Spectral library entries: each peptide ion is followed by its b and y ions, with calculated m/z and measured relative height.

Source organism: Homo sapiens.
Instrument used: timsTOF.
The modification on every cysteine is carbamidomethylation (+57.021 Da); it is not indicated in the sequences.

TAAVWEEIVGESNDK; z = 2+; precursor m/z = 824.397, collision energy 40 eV
Mz:244.129, relInt:54, annotation:b3
Mz:343.198, relInt:63, annotation:b4
Mz:463.215, relInt:26, annotation:y4
Mz:529.277, relInt:23, annotation:b5
Mz:592.257, relInt:36, annotation:y5
Mz:649.279, relInt:97, annotation:y6
Mz:658.320, relInt:35, annotation:b6
Mz:748.347, relInt:74, annotation:y7
Mz:787.362, relInt:39, annotation:b7
Mz:861.431, relInt:100, annotation:y8
Mz:900.446, relInt:16, annotation:b8
Mz:990.474, relInt:51, annotation:y9
Mz:999.515, relInt:22, annotation:b9
Mz:1119.516, relInt:85, annotation:y10
Mz:1305.596, relInt:32, annotation:y11
Mz:1386.654, relInt:13, annotation:b13
Mz:1404.664, relInt:21, annotation:y12
Mz:1475.701, relInt:19, annotation:y13

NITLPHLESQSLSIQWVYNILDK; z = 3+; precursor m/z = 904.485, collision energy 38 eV
Mz:228.134, relInt:100, annotation:b2
Mz:375.224, relInt:42, annotation:y3
Mz:602.351, relInt:25, annotation:y5
Mz:710.875, relInt:85, annotation:b13²⁺
Mz:765.414, relInt:44, annotation:y6
Mz:767.417, relInt:38, annotation:b14²⁺
Mz:864.483, relInt:45, annotation:y7
Mz:918.504, relInt:43, annotation:b8
Mz:1005.536, relInt:34, annotation:b9
Mz:1050.562, relInt:56, annotation:y8
Mz:1133.595, relInt:57, annotation:b10
Mz:1135.594, relInt:69, annotation:y19²⁺
Mz:1178.620, relInt:60, annotation:y9
Mz:1242.660, relInt:94, annotation:y21²⁺

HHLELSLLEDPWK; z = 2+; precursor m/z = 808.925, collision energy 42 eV
Mz:333.192, relInt:23, annotation:y2
Mz:388.209, relInt:49, annotation:b3
Mz:430.245, relInt:100, annotation:y3
Mz:517.252, relInt:83, annotation:b4
Mz:545.272, relInt:62, annotation:y4
Mz:630.336, relInt:57, annotation:b5
Mz:674.314, relInt:43, annotation:y5
Mz:717.368, relInt:72, annotation:b6
Mz:830.452, relInt:63, annotation:b7
Mz:900.483, relInt:56, annotation:y7
Mz:943.536, relInt:91, annotation:b8
Mz:987.515, relInt:22, annotation:y8
Mz:1072.579, relInt:52, annotation:b9
Mz:1187.605, relInt:34, annotation:b10
Mz:1229.641, relInt:49, annotation:y10
Mz:1342.725, relInt:8, annotation:y11

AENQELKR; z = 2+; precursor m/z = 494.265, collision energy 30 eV
Mz:315.130, relInt:39, annotation:b3
Mz:416.298, relInt:93, annotation:y3
Mz:545.341, relInt:100, annotation:y4
Mz:673.399, relInt:67, annotation:y5
Mz:685.315, relInt:68, annotation:b6
Mz:787.442, relInt:76, annotation:y6
Mz:916.485, relInt:13, annotation:y7

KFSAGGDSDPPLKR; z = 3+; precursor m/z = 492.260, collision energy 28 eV
Mz:303.214, relInt:56, annotation:y2
Mz:305.705, relInt:46, annotation:y5²⁺
Mz:363.219, relInt:35, annotation:y6²⁺
Mz:416.298, relInt:26, annotation:y3
Mz:434.240, relInt:42, annotation:b4
Mz:464.248, relInt:34, annotation:y8²⁺
Mz:513.351, relInt:100, annotation:y4
Mz:521.270, relInt:44, annotation:y10²⁺
Mz:556.788, relInt:50, annotation:y11²⁺
Mz:600.304, relInt:20, annotation:y12²⁺
Mz:610.404, relInt:65, annotation:y5
Mz:663.310, relInt:41, annotation:b7
Mz:725.430, relInt:15, annotation:y6
Mz:750.342, relInt:32, annotation:b8
Mz:812.462, relInt:12, annotation:y7
Mz:865.369, relInt:20, annotation:b9
Mz:984.511, relInt:26, annotation:y9
Mz:1112.569, relInt:8, annotation:y11
Mz:1199.601, relInt:8, annotation:y12

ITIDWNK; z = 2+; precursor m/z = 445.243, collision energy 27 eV
Mz:261.156, relInt:57, annotation:y2
Mz:447.235, relInt:89, annotation:y3
Mz:562.262, relInt:44, annotation:y4
Mz:675.346, relInt:24, annotation:y5
Mz:776.394, relInt:100, annotation:y6

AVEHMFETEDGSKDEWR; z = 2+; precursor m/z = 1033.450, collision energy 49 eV
Mz:437.214, relInt:65, annotation:b4
Mz:490.241, relInt:61, annotation:y3
Mz:568.255, relInt:37, annotation:b5
Mz:715.323, relInt:100, annotation:b6
Mz:844.366, relInt:38, annotation:b7
Mz:877.416, relInt:25, annotation:y7
Mz:945.413, relInt:63, annotation:b8
Mz:1189.483, relInt:9, annotation:b10
Mz:1351.576, relInt:68, annotation:y11
Mz:1498.645, relInt:49, annotation:y12

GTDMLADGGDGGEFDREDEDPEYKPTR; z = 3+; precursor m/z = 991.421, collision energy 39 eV
Mz:373.219, relInt:46, annotation:y3
Mz:445.740, relInt:100, annotation:y7²⁺
Mz:518.228, relInt:40, annotation:b5
Mz:589.265, relInt:60, annotation:b6
Mz:664.378, relInt:7, annotation:y5
Mz:704.292, relInt:45, annotation:b7
Mz:890.473, relInt:38, annotation:y7
Mz:933.362, relInt:44, annotation:b10
Mz:991.940, relInt:97, annotation:y16²⁺
Mz:1020.451, relInt:82, annotation:y17²⁺
Mz:1077.964, relInt:59, annotation:y18²⁺
Mz:1134.986, relInt:58, annotation:y20²⁺
Mz:1192.499, relInt:60, annotation:y21²⁺
Mz:1228.018, relInt:65, annotation:y22²⁺
Mz:1284.560, relInt:54, annotation:y23²⁺

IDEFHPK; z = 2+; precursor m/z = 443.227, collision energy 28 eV
Mz:229.118, relInt:100, annotation:b2
Mz:244.166, relInt:100, annotation:y2
Mz:358.161, relInt:27, annotation:b3
Mz:381.224, relInt:61, annotation:y3
Mz:528.293, relInt:47, annotation:y4
Mz:657.336, relInt:62, annotation:y5
Mz:772.362, relInt:87, annotation:y6

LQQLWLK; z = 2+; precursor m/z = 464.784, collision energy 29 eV
Mz:260.197, relInt:9, annotation:y2
Mz:370.208, relInt:75, annotation:b3
Mz:446.276, relInt:63, annotation:y3
Mz:483.293, relInt:52, annotation:b4
Mz:559.360, relInt:46, annotation:y4
Mz:669.372, relInt:74, annotation:b5
Mz:687.419, relInt:100, annotation:y5
Mz:815.477, relInt:59, annotation:y6